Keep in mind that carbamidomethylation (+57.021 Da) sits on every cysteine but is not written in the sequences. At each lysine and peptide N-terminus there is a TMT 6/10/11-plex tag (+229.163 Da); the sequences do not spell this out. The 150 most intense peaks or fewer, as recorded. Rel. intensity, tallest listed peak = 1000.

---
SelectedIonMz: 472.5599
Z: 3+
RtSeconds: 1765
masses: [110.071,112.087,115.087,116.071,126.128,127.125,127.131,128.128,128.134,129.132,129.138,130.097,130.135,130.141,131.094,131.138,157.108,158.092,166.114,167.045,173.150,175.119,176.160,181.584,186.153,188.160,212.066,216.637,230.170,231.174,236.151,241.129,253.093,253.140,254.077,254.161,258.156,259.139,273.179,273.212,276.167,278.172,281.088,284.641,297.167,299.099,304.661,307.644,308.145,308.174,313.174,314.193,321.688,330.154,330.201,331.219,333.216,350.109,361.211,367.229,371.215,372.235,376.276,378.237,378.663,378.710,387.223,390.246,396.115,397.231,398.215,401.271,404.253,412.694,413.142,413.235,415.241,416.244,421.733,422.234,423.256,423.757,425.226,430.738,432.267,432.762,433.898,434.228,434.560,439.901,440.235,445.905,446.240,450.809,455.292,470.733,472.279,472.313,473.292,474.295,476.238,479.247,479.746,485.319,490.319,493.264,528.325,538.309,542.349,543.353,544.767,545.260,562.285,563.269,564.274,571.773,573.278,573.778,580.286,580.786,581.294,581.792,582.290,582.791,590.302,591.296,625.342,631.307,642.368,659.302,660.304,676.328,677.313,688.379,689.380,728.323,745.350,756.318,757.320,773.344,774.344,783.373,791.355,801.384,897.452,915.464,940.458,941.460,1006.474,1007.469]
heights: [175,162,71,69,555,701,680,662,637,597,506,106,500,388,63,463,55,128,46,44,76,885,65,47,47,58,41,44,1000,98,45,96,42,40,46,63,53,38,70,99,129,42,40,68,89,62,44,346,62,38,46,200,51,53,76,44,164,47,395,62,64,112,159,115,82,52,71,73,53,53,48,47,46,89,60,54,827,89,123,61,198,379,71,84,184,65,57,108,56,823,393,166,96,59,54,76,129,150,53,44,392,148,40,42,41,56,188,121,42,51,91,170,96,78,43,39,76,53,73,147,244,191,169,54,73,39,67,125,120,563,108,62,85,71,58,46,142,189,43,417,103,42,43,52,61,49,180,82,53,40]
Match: MDS[+79.9663]NNITRR (confidence 99%)
Mods: phosphorylation on S3 | Elemental formula: C50[13C]4H96N18[15N]O21PS | Bond coverage: 8 of 8 | Neutral mass: 1414.658 Da | Order not shown by the fragments: none
Ions assigned: imm. R-NH3 (112.09); reporter ion (126.13); reporter ion (127.13); reporter ion (127.13); reporter ion (128.13); reporter ion (128.13); reporter ion (129.13); reporter ion (129.14); reporter ion (130.14); reporter ion (130.14); reporter ion (131.14); y1-H2O (157.11); y1-NH3 (158.09); y2²⁺ (166.11); y1 (175.12); y3²⁺ (216.64); whole tag (230.17); whole tag 13C (231.17); internal TR (258.16); y4²⁺ (273.18); y2-NH3 (314.19); y5-NH3²⁺ (321.69); y5²⁺ (330.20); y2 (331.22); a1 (333.22); b1 (361.21); y6-NH3²⁺ (378.71); y6²⁺ (387.22); y3-NH3 (415.24); y3-NH3 13C (416.24); y7-H3PO4²⁺ (421.73); y7-H3PO4²⁺ 13C (422.23); y3 (432.27); precursor-H3PO4³⁺ (439.90); precursor-H3PO4³⁺ 13C (440.24); b2 (476.24); y8-H3PO4²⁺ (479.25); y8-H3PO4²⁺ 13C (479.75); y4-NH3 (528.33); b3-H3PO4 (545.26); y5-NH3 (642.37); b4-H3PO4 (659.30); b4-H3PO4 13C (660.30); b5-H3PO4 (773.34); b5-H3PO4 13C (774.34)

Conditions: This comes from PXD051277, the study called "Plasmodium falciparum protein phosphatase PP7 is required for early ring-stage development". The analysed material came from Plasmodium falciparum 3D7. Experimental condition: strain: 3D7 DiCre PP7-HA:loxP; material: schizonts (saponin-lysed parasite pellet); medium: RPMI 1640 with Albumax II in human erythrocytes; extract: SMOAC phosphopeptide enrichment, basic reversed-phase fractionation; tmt channels: vehicle (DMSO) vs rapamycin-induced PP7 disruption, 5 each; fraction: fraction 4. Proteins were digested with trypsin. Data were collected with HCD fragmentation on Orbitrap Eclipse.